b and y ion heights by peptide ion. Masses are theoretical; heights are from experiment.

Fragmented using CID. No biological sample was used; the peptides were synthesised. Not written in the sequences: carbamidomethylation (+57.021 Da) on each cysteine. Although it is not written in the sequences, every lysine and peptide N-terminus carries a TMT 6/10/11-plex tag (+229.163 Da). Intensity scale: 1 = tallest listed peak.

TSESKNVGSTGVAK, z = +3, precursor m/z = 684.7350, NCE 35
[1348.747, 0.027] = b9
[1105.625, 0.027] = b6
[1061.615, 0.040] = y9
[947.572, 1.000] = y8
[861.494, 0.280] = y13++
[848.504, 0.427] = y7
[838.965, 0.213] = b13++
[817.978, 0.067] = y12++
[803.446, 0.280] = b12++
[791.482, 0.093] = y6
[753.456, 0.467] = y11++
[725.401, 0.147] = b10++
[709.940, 0.040] = y10++
[704.450, 0.147] = y5
[674.877, 0.147] = b9++
[634.325, 0.093] = b4
[631.361, 0.280] = b8++
[603.403, 0.413] = y4
[602.851, 0.293] = b7++
[553.316, 0.400] = b6++
[547.292, 0.147] = b3
[546.381, 0.093] = y3
[531.311, 0.027] = y9++
[496.295, 0.093] = b5++
[447.313, 0.240] = y2
[418.250, 0.040] = b2
[376.276, 0.147] = y1
[331.218, 0.040] = b1

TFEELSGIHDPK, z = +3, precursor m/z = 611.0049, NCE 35
[1106.593, 0.210] = b8
[993.509, 0.150] = b7
[936.488, 0.040] = b6
[849.456, 0.060] = b5
[838.498, 0.060] = y5
[750.898, 0.010] = y11++
[736.371, 0.110] = b4
[725.414, 0.110] = y4
[679.843, 0.660] = b10++
[622.330, 0.100] = b9++
[588.355, 0.160] = y3
[548.322, 0.060] = y8++
[491.780, 0.020] = y7++
[478.286, 0.020] = b2
[473.328, 1.000] = y2
[448.264, 0.030] = y6++
[376.276, 0.070] = y1
[363.211, 0.130] = y4++

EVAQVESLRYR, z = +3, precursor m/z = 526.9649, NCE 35
[1085.604, 0.020] = b8
[972.520, 0.020] = b7
[922.510, 0.020] = y7
[885.488, 0.270] = b6
[823.442, 0.070] = y6
[756.445, 0.230] = b5
[702.888, 0.300] = b10++
[694.399, 0.140] = y5
[657.377, 0.820] = b4
[621.356, 0.550] = b9++
[610.841, 0.310] = y10++
[607.367, 0.080] = y4
[561.307, 0.120] = y9++
[529.318, 0.080] = b3
[494.283, 0.040] = y3
[461.759, 0.090] = y7++
[458.281, 0.500] = b2
[412.225, 0.070] = y6++
[359.213, 0.160] = b1
[347.703, 1.000] = y5++
[338.182, 0.240] = y2
[304.187, 0.040] = y4++
[175.119, 0.120] = y1

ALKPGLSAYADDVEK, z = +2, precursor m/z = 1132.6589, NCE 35
[1964.110, 0.020] = y14
[1889.042, 0.090] = b14
[1851.026, 0.040] = y13
[1760.000, 0.040] = b13
[1660.931, 0.300] = b12
[1545.904, 0.290] = b11
[1493.769, 1.000] = y12
[1430.877, 0.040] = b10
[1396.716, 0.050] = y11
[1359.840, 0.060] = b9
[1339.694, 0.040] = y10
[1226.610, 0.140] = y9
[1196.777, 0.050] = b8
[1139.578, 0.030] = y8
[1068.541, 0.090] = y7
[1038.708, 0.120] = b6
[982.559, 0.180] = y14++
[945.025, 0.040] = b14++
[925.624, 0.130] = b5
[905.478, 0.090] = y6
[880.503, 0.020] = b13++
[834.441, 0.070] = y5
[830.969, 0.110] = b12++
[773.456, 0.070] = b11++
[771.549, 0.880] = b3
[719.414, 0.370] = y4
[715.942, 0.010] = b10++
[680.424, 0.020] = b9++
[604.387, 0.380] = y3
[563.373, 0.010] = b7++
[505.318, 0.070] = y2
[414.291, 0.070] = b2
[376.276, 0.120] = y1

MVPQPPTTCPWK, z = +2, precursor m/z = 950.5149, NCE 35
[1539.819, 0.060] = y11
[1524.754, 0.040] = b11
[1440.751, 0.910] = y10
[1343.698, 0.010] = y9
[1241.622, 0.080] = b9
[1215.639, 1.000] = y8
[1118.587, 0.120] = y7
[1081.591, 0.040] = b8
[1021.534, 0.050] = y6
[980.544, 0.020] = b7
[920.486, 0.090] = y5
[819.438, 0.110] = y4
[782.443, 0.030] = b5
[770.413, 0.070] = y11++
[720.879, 0.040] = y10++
[685.390, 0.420] = b4
[659.408, 0.280] = y3
[608.323, 0.490] = y8++
[562.355, 0.020] = y2
[559.797, 0.010] = y7++
[557.332, 0.030] = b3
[460.279, 0.630] = b2
[376.276, 0.090] = y1
[361.211, 0.340] = b1

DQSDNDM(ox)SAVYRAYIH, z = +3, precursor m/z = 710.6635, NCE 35
[1079.563, 0.031] = y9
[992.531, 0.031] = y8
[987.957, 1.000] = b15++
[931.415, 0.438] = b14++
[921.494, 0.073] = y7
[904.385, 0.125] = b6
[849.883, 0.083] = b13++
[822.426, 0.094] = y6
[814.365, 0.031] = b12++
[789.358, 0.031] = b5
[728.338, 0.042] = y12++
[675.315, 0.115] = b4
[671.316, 0.021] = y11++
[659.362, 0.021] = y5
[613.803, 0.073] = y10++
[560.288, 0.042] = b3
[540.285, 0.021] = y9++
[503.261, 0.010] = y4
[496.769, 0.010] = y8++
[473.256, 0.021] = b2
[461.251, 0.010] = y7++
[345.197, 0.021] = b1
[269.161, 0.021] = y2

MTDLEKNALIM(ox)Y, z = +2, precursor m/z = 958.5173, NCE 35
[1587.918, 0.050] = b10
[1555.824, 0.020] = y11
[1474.834, 0.060] = b9
[1454.776, 0.010] = y10
[1361.750, 0.040] = b8
[1339.749, 0.120] = y9
[1290.713, 0.020] = b7
[1226.665, 0.020] = y8
[1176.670, 0.040] = b6
[1097.623, 0.040] = y7
[867.980, 0.400] = b11++
[819.412, 0.080] = b5
[794.463, 1.000] = b10++
[737.921, 0.560] = b9++
[690.369, 0.030] = b4
[681.379, 0.160] = b8++
[645.860, 0.060] = b7++
[588.839, 0.020] = b6++
[577.285, 0.190] = b3
[442.201, 0.010] = y3
[361.211, 0.020] = b1
[329.117, 0.020] = y2

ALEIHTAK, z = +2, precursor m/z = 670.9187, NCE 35
[1040.630, 0.200] = y7
[965.562, 0.120] = b7
[927.546, 0.260] = y6
[894.525, 0.160] = b6
[798.503, 0.530] = y5
[793.477, 0.350] = b5
[685.419, 0.670] = y4
[656.418, 0.680] = b4
[548.361, 0.610] = y3
[543.334, 1.000] = b3
[520.819, 0.040] = y7++
[464.277, 0.010] = y6++
[447.313, 0.390] = y2
[414.291, 0.230] = b2
[399.755, 0.010] = y5++
[376.276, 0.370] = y1
[343.213, 0.020] = y4++
[301.207, 0.210] = b1

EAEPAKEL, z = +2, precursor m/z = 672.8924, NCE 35
[986.572, 0.280] = y7
[915.535, 0.140] = y6
[786.492, 1.000] = y5
[727.382, 0.080] = b5
[689.440, 0.040] = y4
[656.345, 0.100] = b4
[618.402, 0.100] = y3
[607.345, 0.510] = b7++
[559.292, 0.830] = b3
[542.824, 0.430] = b6++
[458.271, 0.040] = y6++
[430.250, 0.180] = b2
[359.213, 0.240] = b1
[345.223, 0.010] = y4++